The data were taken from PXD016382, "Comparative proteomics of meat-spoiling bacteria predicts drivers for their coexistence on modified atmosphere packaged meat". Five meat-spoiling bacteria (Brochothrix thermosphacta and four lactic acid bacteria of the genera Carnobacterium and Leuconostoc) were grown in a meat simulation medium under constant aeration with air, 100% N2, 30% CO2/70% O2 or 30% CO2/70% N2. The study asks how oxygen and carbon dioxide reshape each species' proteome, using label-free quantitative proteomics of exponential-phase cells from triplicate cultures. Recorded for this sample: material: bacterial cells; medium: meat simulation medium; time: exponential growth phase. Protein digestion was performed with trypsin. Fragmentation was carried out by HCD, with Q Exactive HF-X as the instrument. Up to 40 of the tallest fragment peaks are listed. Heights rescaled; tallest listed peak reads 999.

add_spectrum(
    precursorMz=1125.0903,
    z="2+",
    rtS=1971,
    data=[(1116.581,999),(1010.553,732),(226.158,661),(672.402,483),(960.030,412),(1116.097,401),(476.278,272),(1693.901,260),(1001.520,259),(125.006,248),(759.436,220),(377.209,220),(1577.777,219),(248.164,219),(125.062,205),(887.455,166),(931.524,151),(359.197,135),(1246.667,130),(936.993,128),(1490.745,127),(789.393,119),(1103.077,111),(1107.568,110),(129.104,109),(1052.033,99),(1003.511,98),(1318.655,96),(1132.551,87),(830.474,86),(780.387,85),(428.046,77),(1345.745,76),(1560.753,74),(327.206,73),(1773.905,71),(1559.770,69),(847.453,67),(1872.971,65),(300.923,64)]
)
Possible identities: {"NDTPKPNHVESVTASPVVETK": "confident"}
Mods: none; Explained intensity: 85%; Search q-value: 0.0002; Taxon: Carnobacterium divergens; Precursor neutral mass: 2248.166 Da
Fragment matches:
  129.104 y1-H2O
  226.158 int(PK)
  248.164 y2
  327.206 int(TPK)
  359.197 y3-H2O
  377.209 y3
  476.278 y4
  672.402 y6
  759.436 y7
  780.387 b15-H2O++
  789.393 b15++
  830.474 y8
  847.453 y16++
  887.455 b17++
  931.524 y9
  936.993 b18++
  960.030 y18++
  1001.520 b19++
  1003.511 b9
  1010.553 y19++
  1052.033 b20++
  1116.581 precursor-NH3++
  1132.551 b10
  1246.667 y12
  1318.655 b12
  1345.745 y13
  1490.745 b14
  1559.770 b15-H2O
  1560.753 b15-NH3
  1577.777 b15
  1693.901 y16
  1773.905 b17
  1872.971 b18